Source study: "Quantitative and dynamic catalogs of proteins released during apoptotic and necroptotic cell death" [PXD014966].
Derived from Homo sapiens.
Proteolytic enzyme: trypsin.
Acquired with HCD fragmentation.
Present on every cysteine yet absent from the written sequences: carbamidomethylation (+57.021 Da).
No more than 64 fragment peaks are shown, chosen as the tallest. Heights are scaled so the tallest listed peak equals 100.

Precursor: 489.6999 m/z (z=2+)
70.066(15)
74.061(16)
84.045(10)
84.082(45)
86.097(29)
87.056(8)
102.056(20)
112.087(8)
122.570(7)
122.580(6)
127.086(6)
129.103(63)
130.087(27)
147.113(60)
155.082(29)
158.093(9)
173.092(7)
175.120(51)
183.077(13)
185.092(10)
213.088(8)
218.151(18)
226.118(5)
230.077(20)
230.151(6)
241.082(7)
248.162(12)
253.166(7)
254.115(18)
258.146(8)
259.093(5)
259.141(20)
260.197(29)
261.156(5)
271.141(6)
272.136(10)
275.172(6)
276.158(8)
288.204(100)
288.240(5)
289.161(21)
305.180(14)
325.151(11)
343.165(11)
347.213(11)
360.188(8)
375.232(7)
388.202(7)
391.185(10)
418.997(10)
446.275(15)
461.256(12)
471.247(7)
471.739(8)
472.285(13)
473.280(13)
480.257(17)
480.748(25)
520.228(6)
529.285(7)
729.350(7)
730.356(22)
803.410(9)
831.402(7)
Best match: EAEEEDEK (98%)
Mass error: +2.8 ppm
Bonds covered: 4 of 7
Neutral mass: 977.385 Da
Explained peaks: [(84.045, "immonium E-18"), (84.082, "immonium K-17"), (102.056, "a(1)"), (129.103, "y(1)-18"), (130.087, "y(1)-17"), (147.113, "y(1)"), (173.092, "a(2)"), (183.077, "b(2)-18"), (258.146, "y(2)-18"), (276.158, "y(2)"), (391.185, "y(3)"), (520.228, "y(4)")]